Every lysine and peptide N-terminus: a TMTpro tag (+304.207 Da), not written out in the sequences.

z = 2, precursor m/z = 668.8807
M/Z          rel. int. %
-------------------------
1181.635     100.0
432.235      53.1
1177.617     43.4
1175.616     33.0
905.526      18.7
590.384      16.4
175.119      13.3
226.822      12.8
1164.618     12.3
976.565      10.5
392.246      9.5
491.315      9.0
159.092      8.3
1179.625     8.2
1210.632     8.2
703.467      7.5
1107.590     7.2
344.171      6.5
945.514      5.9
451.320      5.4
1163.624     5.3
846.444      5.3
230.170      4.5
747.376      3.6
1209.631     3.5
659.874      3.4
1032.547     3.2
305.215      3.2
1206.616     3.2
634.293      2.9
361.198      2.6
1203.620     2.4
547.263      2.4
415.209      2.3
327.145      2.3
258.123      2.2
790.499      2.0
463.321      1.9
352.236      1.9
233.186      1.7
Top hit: SVVISDAWR
Confidence: 0.99
PTMs: only the fixed ones
Chemical formula: C54[13C]7H98N14[15N]2O17
Precursor mass error: -0.2 ppm
Bond coverage: 8 of 8
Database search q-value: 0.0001
Neutral mass: 1335.747 Da
Peak labels: W immonium at 159.092, y1 at 175.119, internal AW at 258.123, cleaved tag at 305.215, y2-NH3 at 344.171, y2 at 361.198, b1 at 392.246, y3-NH3 at 415.209, y3 at 432.235, a2 at 463.321, b2 at 491.315, y4 at 547.263, b3 at 590.384, y5 at 634.293, p-H2O++ at 659.874, b4 at 703.467, y6 at 747.376, b5 at 790.499, y7 at 846.444, b6 at 905.526, y8 at 945.514, b7 at 976.565

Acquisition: Enzyme: trypsin. Spectra were acquired on Orbitrap Fusion Lumos.